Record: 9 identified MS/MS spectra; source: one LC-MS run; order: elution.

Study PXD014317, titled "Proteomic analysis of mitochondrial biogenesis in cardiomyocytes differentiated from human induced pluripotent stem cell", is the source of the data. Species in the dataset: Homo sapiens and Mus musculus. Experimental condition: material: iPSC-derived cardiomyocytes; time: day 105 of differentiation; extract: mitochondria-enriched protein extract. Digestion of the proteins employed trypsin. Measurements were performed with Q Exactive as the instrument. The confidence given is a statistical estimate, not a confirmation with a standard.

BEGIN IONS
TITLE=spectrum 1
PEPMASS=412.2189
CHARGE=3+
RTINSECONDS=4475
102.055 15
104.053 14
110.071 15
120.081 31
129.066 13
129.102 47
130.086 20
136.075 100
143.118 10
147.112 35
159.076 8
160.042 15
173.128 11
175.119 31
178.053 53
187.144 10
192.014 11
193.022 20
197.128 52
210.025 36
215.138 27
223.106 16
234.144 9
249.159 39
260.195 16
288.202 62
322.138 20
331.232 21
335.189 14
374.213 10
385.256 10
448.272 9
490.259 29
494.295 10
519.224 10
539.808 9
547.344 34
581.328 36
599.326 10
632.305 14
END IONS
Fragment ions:
102.055,imm. E
175.119,y1
288.202,y2
490.259,y4
519.224,b4
632.305,b5
Suggested sequence: KC(+57.02)TELISDIR [near certain, 99%]
Calculated mass: 1233.6387 Da | Bonds covered: 5 of 9 | From protein: Nebulette (NEBL, O76041)

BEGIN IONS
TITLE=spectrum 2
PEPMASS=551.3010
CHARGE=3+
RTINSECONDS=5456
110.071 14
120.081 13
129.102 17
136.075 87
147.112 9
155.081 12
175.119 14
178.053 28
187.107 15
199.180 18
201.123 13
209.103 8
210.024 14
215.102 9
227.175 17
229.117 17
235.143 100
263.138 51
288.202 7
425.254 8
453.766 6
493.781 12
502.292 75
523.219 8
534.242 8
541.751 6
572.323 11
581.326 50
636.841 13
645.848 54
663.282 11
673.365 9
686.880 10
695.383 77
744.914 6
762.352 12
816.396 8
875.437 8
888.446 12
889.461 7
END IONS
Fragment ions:
136.075,imm. Y
155.081,int. PG
175.119,y1
201.123,int. VE-CO
229.117,int. VE
235.143,a2
263.138,b2
425.254,y8^2
453.766,y9^2
493.781,y10-NH3^2
502.292,y10^2
572.323,y12-H2O^2
581.326,y12^2
636.841,y13-H2O^2
645.848,y13^2
695.383,y14^2
744.914,y15^2
Suggested sequence: YVVEGTPGPGLGPRPR [near certain, 99%]
Calculated mass: 1650.8842 Da | Bonds covered: 8 of 15 | From protein: Synaptopodin 2-like protein (SYNPO2L, Q9H987)

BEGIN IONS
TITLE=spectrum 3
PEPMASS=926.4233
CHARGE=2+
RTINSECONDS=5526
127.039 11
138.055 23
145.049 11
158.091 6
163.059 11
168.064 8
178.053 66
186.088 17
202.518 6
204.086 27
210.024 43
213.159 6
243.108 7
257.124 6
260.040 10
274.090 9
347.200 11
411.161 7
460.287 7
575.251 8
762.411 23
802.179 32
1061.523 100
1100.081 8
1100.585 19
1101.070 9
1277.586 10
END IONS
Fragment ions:
158.091,a2
186.088,b2
243.108,int. AGN
257.124,b3
347.200,y3
411.161,b5-NH3
460.287,y4
575.251,b6
762.411,y8
1061.523,y11
1277.586,y13
Suggested sequence: NAAGNFSEPSDSSGAITAR [very likely, 90%]
Calculated mass: 1850.8395 Da | Bonds covered: 7 of 18 | From protein: Titin (TTN, Q8WZ42)

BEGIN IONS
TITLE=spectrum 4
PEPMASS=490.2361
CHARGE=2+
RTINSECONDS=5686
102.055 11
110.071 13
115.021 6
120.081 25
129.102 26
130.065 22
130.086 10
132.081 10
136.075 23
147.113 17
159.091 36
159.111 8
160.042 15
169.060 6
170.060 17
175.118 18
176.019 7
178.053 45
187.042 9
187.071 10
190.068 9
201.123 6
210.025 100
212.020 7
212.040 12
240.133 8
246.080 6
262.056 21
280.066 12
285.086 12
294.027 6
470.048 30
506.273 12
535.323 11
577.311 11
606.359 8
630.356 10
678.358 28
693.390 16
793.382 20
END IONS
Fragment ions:
159.091,imm. W
175.118,y1
506.273,y4
577.311,y5
678.358,y6
793.382,y7
Suggested sequence: WDTAMTVR [near certain, 99%]
Calculated mass: 978.4593 Da | Bonds covered: 5 of 7

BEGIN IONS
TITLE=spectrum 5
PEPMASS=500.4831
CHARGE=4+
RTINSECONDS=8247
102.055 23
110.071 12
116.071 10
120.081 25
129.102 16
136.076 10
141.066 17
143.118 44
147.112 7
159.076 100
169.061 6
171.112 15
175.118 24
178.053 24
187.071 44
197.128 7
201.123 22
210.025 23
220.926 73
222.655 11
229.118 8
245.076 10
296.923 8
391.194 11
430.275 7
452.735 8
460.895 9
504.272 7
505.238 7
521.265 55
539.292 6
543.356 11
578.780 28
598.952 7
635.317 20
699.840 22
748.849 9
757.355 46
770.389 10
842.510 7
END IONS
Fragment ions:
102.055,imm. E
110.071,imm. H
143.118,int. GL-CO
159.076,a2
169.061,b2-H2O
171.112,int. GL
175.118,y1
187.071,b2
201.123,int. LD-CO
222.655,y3^2
229.118,int. LD
245.076,int. DE
452.735,y7^2
505.238,y12^3
521.265,y8^2
578.780,y9^2
635.317,y10^2
699.840,y11^2
757.355,y12^2
Suggested sequence: DAEGLDEIDHAEMELRR [near certain, 99%]
Calculated mass: 1997.9113 Da | Bonds covered: 9 of 16 | From protein: Plasma membrane calcium-transporting ATPase 4 (ATP2B4, P23634)

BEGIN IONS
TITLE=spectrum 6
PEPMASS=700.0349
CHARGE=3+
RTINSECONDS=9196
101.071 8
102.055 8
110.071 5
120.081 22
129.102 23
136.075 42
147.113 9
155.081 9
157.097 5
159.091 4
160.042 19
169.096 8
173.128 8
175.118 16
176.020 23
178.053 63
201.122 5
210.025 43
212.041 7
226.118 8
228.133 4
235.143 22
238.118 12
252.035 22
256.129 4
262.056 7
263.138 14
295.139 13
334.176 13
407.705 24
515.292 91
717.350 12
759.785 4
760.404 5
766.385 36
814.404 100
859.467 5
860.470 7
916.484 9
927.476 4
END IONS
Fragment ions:
129.102,int. GV-CO
136.075,imm. Y
155.081,int. GP
157.097,int. GV
169.096,int. PA
173.128,int. SL-CO
175.118,y1
201.122,int. SL
226.118,int. GPA
228.133,int. IN
235.143,a2
238.118,int. PAS-H2O
256.129,int. PAS
263.138,b2
334.176,b3
407.705,y8^2
515.292,y5
717.350,y7
760.404,b8
814.404,y8
859.467,b9
916.484,b10
Suggested sequence: VYAINAAGVGPASLPSDPATAR [very likely, 90%]
Calculated mass: 2097.0855 Da | Bonds covered: 9 of 21 | From protein: Titin (TTN, Q8WZ42)

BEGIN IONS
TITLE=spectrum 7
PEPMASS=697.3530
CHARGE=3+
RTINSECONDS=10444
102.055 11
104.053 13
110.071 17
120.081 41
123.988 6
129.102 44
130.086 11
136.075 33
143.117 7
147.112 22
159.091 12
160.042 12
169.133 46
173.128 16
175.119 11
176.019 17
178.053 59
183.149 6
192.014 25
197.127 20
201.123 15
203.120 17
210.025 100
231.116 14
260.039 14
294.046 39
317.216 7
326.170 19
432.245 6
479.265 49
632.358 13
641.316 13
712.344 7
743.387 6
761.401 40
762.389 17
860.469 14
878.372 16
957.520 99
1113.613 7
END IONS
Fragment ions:
102.055,imm. E
104.053,imm. M
120.081,imm. F
129.102,y1-H2O
130.086,y1-NH3
147.112,y1
203.120,a2
231.116,b2
317.216,y3
326.170,int. PVE
432.245,y4
479.265,y9^2
632.358,y6
641.316,int. PVETVD
743.387,y7-H2O
761.401,y7
860.469,y8
878.372,b8
957.520,y9
1113.613,y11
Suggested sequence: VMAENEFGVGVPVETVDAVK [near certain, 99%]
Calculated mass: 2089.0402 Da | Bonds covered: 10 of 19 | From protein: Titin (TTN, Q8WZ42)

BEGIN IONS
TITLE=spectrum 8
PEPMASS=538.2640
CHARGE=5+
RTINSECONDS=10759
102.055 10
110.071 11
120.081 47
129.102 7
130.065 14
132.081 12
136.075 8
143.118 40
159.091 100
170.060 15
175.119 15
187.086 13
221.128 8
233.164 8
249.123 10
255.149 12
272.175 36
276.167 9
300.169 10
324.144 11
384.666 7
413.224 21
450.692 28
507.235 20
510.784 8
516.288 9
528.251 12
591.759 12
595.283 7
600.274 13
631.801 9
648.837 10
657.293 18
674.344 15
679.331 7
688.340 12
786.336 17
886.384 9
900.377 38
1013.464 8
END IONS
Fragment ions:
102.055,imm. E
110.071,imm. H
120.081,imm. F
136.075,imm. Y
143.118,a2
159.091,imm. W
175.119,y1
221.128,int. TF-CO
249.123,int. TF
272.175,int. IW-CO
276.167,y2
300.169,int. IW
324.144,int. WH
384.666,y6-H2O^2
413.224,y3
450.692,y7^2
507.235,y8^2
528.251,y4
591.759,y9-NH3^2
600.274,y9^2
631.801,b10^2
657.293,y5
679.331,b11-H2O^2
688.340,b11^2
786.336,y6
886.384,b7
900.377,y7
1013.464,y8
Suggested sequence: GIWHNYDKTFLIWINEEDHTR [near certain, 99%]
Calculated mass: 2686.2928 Da | Bonds covered: 12 of 20

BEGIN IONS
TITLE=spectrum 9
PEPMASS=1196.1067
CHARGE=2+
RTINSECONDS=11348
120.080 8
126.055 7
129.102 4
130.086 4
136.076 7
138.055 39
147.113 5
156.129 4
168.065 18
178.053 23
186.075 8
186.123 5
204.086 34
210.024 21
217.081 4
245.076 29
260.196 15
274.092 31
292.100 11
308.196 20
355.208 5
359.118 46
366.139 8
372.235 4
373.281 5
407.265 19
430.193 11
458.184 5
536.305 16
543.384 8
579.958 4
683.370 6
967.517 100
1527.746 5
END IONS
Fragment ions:
120.080,imm. F
129.102,y1-H2O
130.086,y1-NH3
136.076,imm. Y
147.113,y1
217.081,a2
245.076,b2
260.196,y2
308.196,int. PPI
359.118,b3
373.281,y3
407.265,int. VPPI
430.193,a4
458.184,b4
536.305,int. PPIVE
543.384,y5
683.370,int. PPIVEF
967.517,y17^2
1527.746,y13
Suggested sequence: DENVPPIVEFGPEYFDGLIIK [very likely, 90%]
Calculated mass: 2390.2046 Da | Bonds covered: 8 of 20 | From protein: Titin (TTN, Q8WZ42)